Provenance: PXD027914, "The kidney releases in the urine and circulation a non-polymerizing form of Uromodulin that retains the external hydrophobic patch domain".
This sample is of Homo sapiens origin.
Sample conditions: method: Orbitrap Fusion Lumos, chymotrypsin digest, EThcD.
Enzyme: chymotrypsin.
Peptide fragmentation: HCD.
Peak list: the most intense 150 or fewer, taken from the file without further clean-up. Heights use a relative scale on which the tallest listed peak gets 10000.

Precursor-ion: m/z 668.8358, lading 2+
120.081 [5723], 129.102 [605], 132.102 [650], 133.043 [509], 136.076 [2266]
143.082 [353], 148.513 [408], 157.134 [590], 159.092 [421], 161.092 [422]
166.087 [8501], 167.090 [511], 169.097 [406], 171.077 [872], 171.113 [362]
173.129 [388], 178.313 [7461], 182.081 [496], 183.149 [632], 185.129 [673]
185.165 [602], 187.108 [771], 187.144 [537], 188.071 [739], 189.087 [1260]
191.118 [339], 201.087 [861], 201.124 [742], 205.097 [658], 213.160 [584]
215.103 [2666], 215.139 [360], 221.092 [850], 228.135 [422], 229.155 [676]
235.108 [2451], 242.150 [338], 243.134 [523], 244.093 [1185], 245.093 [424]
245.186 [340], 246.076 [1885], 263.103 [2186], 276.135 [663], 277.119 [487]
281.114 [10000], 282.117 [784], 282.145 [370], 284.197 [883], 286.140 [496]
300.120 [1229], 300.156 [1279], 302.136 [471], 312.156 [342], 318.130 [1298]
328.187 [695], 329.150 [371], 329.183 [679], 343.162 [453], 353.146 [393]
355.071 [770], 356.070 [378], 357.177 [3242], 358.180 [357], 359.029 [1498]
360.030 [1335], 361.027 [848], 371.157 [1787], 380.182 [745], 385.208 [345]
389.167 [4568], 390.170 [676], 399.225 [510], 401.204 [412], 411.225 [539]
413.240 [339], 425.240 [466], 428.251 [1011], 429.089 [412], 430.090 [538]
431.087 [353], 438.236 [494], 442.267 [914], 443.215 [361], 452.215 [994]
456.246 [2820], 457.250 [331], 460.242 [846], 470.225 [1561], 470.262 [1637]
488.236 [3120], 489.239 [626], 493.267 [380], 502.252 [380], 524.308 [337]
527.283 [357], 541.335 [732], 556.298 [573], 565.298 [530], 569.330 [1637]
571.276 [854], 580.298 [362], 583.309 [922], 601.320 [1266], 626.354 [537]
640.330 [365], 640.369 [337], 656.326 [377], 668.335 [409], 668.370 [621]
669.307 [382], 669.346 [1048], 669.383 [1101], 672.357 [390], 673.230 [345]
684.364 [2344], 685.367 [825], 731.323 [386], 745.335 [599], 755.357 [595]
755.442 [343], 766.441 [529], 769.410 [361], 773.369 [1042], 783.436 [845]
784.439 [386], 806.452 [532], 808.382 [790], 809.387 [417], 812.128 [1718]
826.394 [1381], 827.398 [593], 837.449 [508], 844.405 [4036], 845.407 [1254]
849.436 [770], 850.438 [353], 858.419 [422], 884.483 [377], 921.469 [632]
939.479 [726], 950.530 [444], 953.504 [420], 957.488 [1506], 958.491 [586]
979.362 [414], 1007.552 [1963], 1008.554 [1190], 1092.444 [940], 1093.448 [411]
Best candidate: STEAVLGDALVDF
Est. probability: 99%
Modifications: none; Calculated monoisotopic mass: 1335.6558 Da; Precursor error: +0.9 ppm; Cleavages seen: 10 of 12; Source protein: Plasma protease C1 inhibitor (SERPING1, P05155); Measured neutral mass: 1335.657 Da
Matched peaks:
120.081,imm F
157.134,internal AL-28
161.092,a2
166.087,y1
167.090,y1 M+1
171.077,b2-18
171.113,internal AV
185.129,internal AL
185.165,internal VL-28
187.108,internal VD-28
189.087,b2
201.087,internal EA
213.160,internal VL
215.103,internal VD
244.093,internal GDA
263.103,y2-18
281.114,y2
282.117,y2 M+1
282.145,internal EAV-18
284.197,internal AVL
286.140,internal LGD
300.120,b3-18
300.156,internal EAV
302.136,internal TEA
318.130,b3
328.187,internal LVD
357.177,internal LGDA
358.180,internal LGDA M+1
371.157,b4-18
380.182,y3
385.208,internal VLGD
389.167,b4
390.170,b4 M+1
399.225,internal DALV
401.204,internal TEAV
413.240,internal EAVL
460.242,a5
470.225,b5-18
488.236,b5
489.239,b5 M+1
493.267,y4
583.309,b6-18
601.320,b6
640.330,b7-18
755.357,b8-18
773.369,b8
826.394,b9-18
827.398,b9-18 M+1
844.405,b9
845.407,b9 M+1
849.436,y8
850.438,y8 M+1
939.479,b10-18
957.488,b10
958.491,b10 M+1